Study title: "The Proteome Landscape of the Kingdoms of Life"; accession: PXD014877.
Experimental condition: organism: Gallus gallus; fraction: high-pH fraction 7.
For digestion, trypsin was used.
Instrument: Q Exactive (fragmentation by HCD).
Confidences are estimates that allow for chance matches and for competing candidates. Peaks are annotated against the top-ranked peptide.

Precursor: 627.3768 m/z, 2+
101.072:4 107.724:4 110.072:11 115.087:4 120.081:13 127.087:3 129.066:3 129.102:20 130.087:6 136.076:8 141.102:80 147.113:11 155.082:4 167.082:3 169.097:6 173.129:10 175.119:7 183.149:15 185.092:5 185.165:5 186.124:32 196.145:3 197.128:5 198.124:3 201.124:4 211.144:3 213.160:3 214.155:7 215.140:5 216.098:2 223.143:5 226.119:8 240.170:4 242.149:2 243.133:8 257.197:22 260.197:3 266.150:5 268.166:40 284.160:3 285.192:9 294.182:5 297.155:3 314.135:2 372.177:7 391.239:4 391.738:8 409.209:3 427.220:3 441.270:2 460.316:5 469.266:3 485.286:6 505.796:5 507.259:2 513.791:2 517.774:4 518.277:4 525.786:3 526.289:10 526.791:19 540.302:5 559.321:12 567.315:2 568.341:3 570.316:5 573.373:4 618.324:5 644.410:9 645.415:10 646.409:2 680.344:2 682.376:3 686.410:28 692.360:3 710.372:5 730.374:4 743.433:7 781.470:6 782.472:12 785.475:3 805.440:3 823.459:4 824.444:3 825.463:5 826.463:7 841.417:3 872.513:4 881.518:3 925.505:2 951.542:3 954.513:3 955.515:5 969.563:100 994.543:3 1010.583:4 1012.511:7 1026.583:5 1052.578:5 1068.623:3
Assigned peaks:
ion	m/z
y1 +K	147.113
y2 +L	260.197
y4 +SL	460.316
y6 +PE	686.410
y7 +V	785.475
y8 +S	872.513
y9 +P	969.563
y9^2+	485.286
y10 +V	1068.623
b2 +K[Carbamidomethyl]V	285.192
b5 +PSV	568.341
b9	994.543
y1-H2O	129.102
y1-NH3	130.087
y9-H2O	951.542
b2-NH3	268.166
a2	257.197
int. VPS-H2O	266.150
int. VPS	284.160
int. PES	314.135
int. PESL	427.220
int. PESLL	540.302
Candidate: K[Carbamidomethyl]VPSVPESLLK
Confidence: 0.85
Other possibilities: anything else, probability 0.15
Modifications: carbamidomethylation on K1
Formula: C57H100N14O17
Theoretical neutral mass: 1252.7391 Da
Error: -0.0 ppm
Protein match: Large ribosomal subunit protein uL30 (RPL7, Q5ZJ56)
Residues: 8-18
Protein's organism: Gallus gallus